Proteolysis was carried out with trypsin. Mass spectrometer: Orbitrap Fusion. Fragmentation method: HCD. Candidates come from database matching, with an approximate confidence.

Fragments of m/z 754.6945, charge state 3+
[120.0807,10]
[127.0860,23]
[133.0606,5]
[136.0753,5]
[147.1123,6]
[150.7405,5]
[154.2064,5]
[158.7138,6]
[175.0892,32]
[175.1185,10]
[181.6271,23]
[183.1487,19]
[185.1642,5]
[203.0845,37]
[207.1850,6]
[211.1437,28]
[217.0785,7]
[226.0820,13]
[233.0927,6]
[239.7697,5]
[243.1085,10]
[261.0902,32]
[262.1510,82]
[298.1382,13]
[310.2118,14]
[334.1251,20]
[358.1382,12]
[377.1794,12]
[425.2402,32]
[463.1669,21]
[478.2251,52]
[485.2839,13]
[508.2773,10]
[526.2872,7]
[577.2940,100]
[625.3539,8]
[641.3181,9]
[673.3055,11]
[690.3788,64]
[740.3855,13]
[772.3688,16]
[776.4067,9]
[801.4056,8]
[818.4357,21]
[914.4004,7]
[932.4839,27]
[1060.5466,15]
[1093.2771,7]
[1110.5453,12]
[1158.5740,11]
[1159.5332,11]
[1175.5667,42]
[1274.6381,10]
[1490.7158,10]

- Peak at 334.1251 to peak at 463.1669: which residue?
  Delta = 129.0418; match: glutamate (E) (residue mass 129.0426).

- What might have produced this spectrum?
  AMMEPLVDTVDQNQIVTDSR
Assignment confidence: 99%
Competing matches: n/a

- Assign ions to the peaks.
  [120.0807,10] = ?
[127.0860,23] = ?
[133.0606,5] = ?
[136.0753,5] = ?
[147.1123,6] = ?
[150.7405,5] = ?
[154.2064,5] = ?
[158.7138,6] = ?
[175.0892,32] = a2
[175.1185,10] = y1
[181.6271,23] = ?
[183.1487,19] = internal-PL-CO
[185.1642,5] = ?
[203.0845,37] = b2
[207.1850,6] = ?
[211.1437,28] = internal-PL
[217.0785,7] = ?
[226.0820,13] = ?
[233.0927,6] = ?
[239.7697,5] = ?
[243.1085,10] = internal-QN
[261.0902,32] = internal-ME
[262.1510,82] = y2
[298.1382,13] = ?
[310.2118,14] = internal-PLV
[334.1251,20] = b3
[358.1382,12] = internal-DQN
[377.1794,12] = y3
[425.2402,32] = internal-PLVD
[463.1669,21] = b4
[478.2251,52] = y4
[485.2839,13] = ?
[508.2773,10] = ?
[526.2872,7] = internal-PLVDT
[577.2940,100] = y5
[625.3539,8] = internal-PLVDTV
[641.3181,9] = ?
[673.3055,11] = b6
[690.3788,64] = y6
[740.3855,13] = ?
[772.3688,16] = b7
[776.4067,9] = ?
[801.4056,8] = y7-NH3
[818.4357,21] = y7
[914.4004,7] = ?
[932.4839,27] = y8
[1060.5466,15] = y9
[1093.2771,7] = ?
[1110.5453,12] = ?
[1158.5740,11] = ?
[1159.5332,11] = ?
[1175.5667,42] = y10
[1274.6381,10] = y11
[1490.7158,10] = y13

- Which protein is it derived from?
  Protein arginine N-methyltransferase 1.1 (PRMT11, Q9SU94), residues 250 to 269 (not unique: other genes encoding it, 2).

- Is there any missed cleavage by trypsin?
  It has none.

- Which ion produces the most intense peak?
  m/z 577.2940 is identified as y5, representing the last 5 residues (VTDSR), charge 1+.

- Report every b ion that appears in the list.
  b2, b3, b4, b6 and b7.